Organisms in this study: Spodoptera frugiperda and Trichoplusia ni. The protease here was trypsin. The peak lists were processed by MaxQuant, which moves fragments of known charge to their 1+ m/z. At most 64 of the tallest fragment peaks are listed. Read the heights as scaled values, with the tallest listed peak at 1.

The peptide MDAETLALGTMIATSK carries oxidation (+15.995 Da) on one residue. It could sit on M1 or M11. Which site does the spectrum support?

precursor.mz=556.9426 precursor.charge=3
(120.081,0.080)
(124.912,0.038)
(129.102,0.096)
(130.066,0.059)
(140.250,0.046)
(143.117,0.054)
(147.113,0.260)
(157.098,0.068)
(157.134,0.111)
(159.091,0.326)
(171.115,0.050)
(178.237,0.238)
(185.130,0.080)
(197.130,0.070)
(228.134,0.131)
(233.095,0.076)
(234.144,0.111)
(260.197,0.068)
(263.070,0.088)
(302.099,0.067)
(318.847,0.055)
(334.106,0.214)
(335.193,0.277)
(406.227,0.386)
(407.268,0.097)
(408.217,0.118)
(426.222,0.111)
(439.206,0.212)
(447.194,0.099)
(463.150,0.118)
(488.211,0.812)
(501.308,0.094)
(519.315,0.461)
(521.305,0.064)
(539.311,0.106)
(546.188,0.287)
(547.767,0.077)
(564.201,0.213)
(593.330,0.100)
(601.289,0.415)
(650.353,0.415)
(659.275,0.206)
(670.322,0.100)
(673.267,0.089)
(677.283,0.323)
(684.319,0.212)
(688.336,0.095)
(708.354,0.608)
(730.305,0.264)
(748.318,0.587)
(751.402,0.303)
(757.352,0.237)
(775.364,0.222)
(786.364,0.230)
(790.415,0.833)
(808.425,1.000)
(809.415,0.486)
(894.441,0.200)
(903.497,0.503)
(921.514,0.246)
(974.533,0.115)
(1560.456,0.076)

The fragment evidence, y6 at 650.353, b7 at 748.318 and y8 at 808.425, agrees with M1 but not with M11. M1 is the modified position, so the peptide reads M(ox)DAETLALGTMIATSK.

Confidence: 99%
Assigned peaks:
mz,ion
808.425,y8
790.415,y8-H2O
748.318,b7
903.497,y9-H2O
519.315,y5
650.353,y6
406.227,y4
677.283,b6
751.402,y7
546.188,b5-H2O
335.193,y3
730.305,b7-H2O
147.113,y1
921.514,y9
334.106,b3
564.201,b5
684.319,b7-CH4SO
659.275,b6-H2O
463.150,b4
974.533,y10-H2O
157.134,internal LA-CO
234.144,y2
129.102,y1-H2O
501.308,y5-H2O
263.070,b2
185.130,internal LA
233.095,internal TM
143.117,internal LG-CO
171.115,internal LG